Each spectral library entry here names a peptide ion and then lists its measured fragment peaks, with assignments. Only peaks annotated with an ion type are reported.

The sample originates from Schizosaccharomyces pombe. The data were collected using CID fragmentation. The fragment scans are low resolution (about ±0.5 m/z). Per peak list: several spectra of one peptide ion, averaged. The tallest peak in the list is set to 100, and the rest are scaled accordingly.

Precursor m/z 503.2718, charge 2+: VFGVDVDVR
219.10	17	a2
247.20	16	b2
274.20	17	y2
304.20	6	b3
375.30	12	a4
389.30	8	y3
403.20	10	b4
488.10	9	y4
489.30	3	y4 isotope
494.10	15	prec-H2O++
518.40	3	b5
589.30	3	a6
599.40	2	b6-H2O
603.30	40	y5
604.40	4	y5 isotope
617.30	5	b6
702.40	7	y6
732.30	15	b7
759.40	100	y7
760.40	8	y7 isotope
906.50	4	y8
Confidence: 99%

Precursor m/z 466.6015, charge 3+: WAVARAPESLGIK
230.20	3	a2
241.20	4	b2-NH3
258.20	6	b2
517.40	2	y5
521.50	35	y10++
571.00	100	y11++
606.60	60	y12++
743.50	1	y7
Confidence: 99%

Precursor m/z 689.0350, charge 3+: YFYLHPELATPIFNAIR
283.10	14	a2
311.00	16	b2 or y5++
416.00	84	y7++
466.20	20	y8++
473.40	20	y4
609.40	44	b10-H2O++
618.40	91	b10++
620.40	53	y5
621.30	19	y5 isotope
658.10	52	b11-H2O++
714.40	18	b12-H2O++
724.40	16	b5
733.60	20	y6
830.50	100	y7
831.50	31	y7 isotope
878.20	58	y15++
1134.50	17	b9
1235.50	35	b10
1236.50	21	b10 isotope
Confidence: 99%